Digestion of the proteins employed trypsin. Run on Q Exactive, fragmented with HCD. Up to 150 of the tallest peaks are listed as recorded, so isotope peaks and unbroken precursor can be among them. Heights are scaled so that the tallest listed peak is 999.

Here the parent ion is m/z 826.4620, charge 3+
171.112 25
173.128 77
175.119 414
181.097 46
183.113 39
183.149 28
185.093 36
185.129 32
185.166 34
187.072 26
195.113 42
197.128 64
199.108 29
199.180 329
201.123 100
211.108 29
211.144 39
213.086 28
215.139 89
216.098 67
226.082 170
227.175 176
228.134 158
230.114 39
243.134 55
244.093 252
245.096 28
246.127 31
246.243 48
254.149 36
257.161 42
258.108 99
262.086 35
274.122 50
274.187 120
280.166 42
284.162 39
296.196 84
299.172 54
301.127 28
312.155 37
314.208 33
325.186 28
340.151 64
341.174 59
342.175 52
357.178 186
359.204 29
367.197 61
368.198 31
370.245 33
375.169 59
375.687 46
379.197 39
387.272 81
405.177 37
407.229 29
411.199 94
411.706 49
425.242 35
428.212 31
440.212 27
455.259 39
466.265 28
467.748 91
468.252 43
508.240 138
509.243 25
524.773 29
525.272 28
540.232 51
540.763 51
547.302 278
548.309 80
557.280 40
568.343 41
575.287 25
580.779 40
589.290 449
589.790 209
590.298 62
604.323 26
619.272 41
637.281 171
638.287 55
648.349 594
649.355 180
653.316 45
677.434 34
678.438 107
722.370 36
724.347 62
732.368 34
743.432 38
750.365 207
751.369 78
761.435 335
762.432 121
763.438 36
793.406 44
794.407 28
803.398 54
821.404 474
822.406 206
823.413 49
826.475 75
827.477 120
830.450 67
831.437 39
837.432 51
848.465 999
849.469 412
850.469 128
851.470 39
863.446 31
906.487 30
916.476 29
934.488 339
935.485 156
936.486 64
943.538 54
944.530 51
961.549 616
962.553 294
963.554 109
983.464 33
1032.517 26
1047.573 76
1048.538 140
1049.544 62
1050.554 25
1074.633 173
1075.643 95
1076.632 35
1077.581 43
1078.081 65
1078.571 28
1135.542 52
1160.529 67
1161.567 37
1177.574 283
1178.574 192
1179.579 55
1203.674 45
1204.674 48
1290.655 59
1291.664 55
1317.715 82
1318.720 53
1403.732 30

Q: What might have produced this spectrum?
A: LLPPPSEELALNELLSLTC[Carbamidomethyl]LVR
Estimated probability: 0.95
Other possibilities: -

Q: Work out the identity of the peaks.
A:
| m/z | ion |
|---|---|
| 175.119 | y1 |
| 274.187 | y2 |
| 387.272 | y3 |
| 547.302 | y4 |
| 648.349 | y5 |
| 761.435 | y6 |
| 848.465 | y7 |
| 961.549 | y8 |
| 1074.633 | y9 |
| 1203.674 | y10 |
| 1317.715 | y11 |
| 1077.581 | y19^2 |
| 227.175 | b2 |
| 863.446 | b8 |
| 1047.573 | b10 |
| 1403.732 | b13 |
| 257.161 | y2-17 |
| 370.245 | y3-17 |
| 830.450 | y7-18 |
| 831.437 | y7-17 |
| 943.538 | y8-18 |
| 199.180 | a2 |
| 173.128 | LS-28 internal |
| 183.113 | LS-18 internal |
| 183.149 | LP-28 internal |
| 185.093 | PS internal |
| 185.129 | LA internal |
| 195.113 | PP internal |
| 197.128 | LT-18 internal |
| 201.123 | LS internal |
| 211.144 | LP internal |
| 215.139 | LT internal |
| 216.098 | NE-28 internal |
| 226.082 | NE-18 internal |
| 228.134 | LN internal |
| 243.134 | EL internal |
| 244.093 | NE internal |
| 246.127 | C[Carbamidomethyl]L-28 internal |
| 262.086 | TC[Carbamidomethyl] internal |
| 274.122 | C[Carbamidomethyl]L internal |
| 296.196 | LLS-18 internal |
| 299.172 | ALN internal |
| 314.208 | LLS internal |
| 357.178 | LNE internal |
| 375.169 | LTC[Carbamidomethyl] internal |
| 379.197 | PPPS internal |
| 428.212 | ALNE internal |
| 508.240 | PPPSE internal |
| 540.232 | PPSEE internal |
| 637.281 | PPPSEE internal |
| 653.316 | PPSEEL internal |
| 245.096 | NE internal isotope |
| 509.243 | PPPSE internal isotope |
| 548.309 | y4 isotope |
| 638.287 | PPPSEE internal isotope |
| 649.355 | y5 isotope |
| 762.432 | y6 isotope |
| 763.438 | y6 2nd isotope |
| 849.469 | y7 isotope |
| 850.469 | y7 2nd isotope |
| 851.470 | y7 3rd isotope |
| 962.553 | y8 isotope |
| 963.554 | y8 2nd isotope |
| 1075.643 | y9 isotope |
| 1078.081 | y19^2 isotope |
| 1204.674 | y10 isotope |
| 1318.720 | y11 isotope |

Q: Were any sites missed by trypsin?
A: None were missed.

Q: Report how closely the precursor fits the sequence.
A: Theoretical m/z 826.4610; mass error +1.2 ppm.

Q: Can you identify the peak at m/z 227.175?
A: That's b2 at m/z 227.175, in other words the first 2 residues (LL), charge 1+.

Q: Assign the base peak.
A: The signal at m/z 848.465 corresponds to y7, namely the last 7 residues (SLTCLVR), charge 1+.